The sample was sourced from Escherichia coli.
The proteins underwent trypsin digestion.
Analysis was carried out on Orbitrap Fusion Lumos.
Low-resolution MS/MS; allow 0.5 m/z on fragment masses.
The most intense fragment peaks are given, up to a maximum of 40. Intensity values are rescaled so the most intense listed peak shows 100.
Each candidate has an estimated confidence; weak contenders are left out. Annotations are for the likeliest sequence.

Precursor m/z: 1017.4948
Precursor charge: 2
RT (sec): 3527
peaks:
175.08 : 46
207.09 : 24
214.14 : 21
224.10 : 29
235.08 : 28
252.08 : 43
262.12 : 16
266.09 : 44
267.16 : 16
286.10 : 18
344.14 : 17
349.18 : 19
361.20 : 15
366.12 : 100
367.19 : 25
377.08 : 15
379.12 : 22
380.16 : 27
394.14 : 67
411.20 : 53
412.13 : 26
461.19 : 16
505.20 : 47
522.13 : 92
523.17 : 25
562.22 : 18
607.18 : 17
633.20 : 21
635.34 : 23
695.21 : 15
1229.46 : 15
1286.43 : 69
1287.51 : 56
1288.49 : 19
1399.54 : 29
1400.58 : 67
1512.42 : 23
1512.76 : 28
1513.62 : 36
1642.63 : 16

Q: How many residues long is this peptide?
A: Length: 19 residues.

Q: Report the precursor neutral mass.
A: 2032.975 Da, calculated as (m/z − 1.00728) × 2.

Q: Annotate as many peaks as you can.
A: 175.08 -> y1, 262.12 -> y2, 366.12 -> a4, 377.08 -> b4-NH3, 394.14 -> b4, 461.19 -> y4, 505.20 -> b5-NH3, 522.13 -> b5, 523.17 -> b5 13C, 562.22 -> y5, 607.18 -> a6, 633.20 -> y6, 635.34 -> b6, 1229.46 -> y11, 1286.43 -> y12, 1287.51 -> y12 13C, 1399.54 -> y13, 1512.76 -> y14

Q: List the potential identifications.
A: AANHQIIGSSQMYATAQSR 99%

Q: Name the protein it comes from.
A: UPF0339 protein YegP (yegP, Q8X7I0), residues 72 to 90.

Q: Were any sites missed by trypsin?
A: No, none.

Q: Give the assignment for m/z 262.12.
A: Peak at m/z 262.12, assigned y2: the last 2 residues (SR), charge 1+.

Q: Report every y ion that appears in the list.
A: y1, y2, y4, y5, y6, y11, y12, y13 and y14.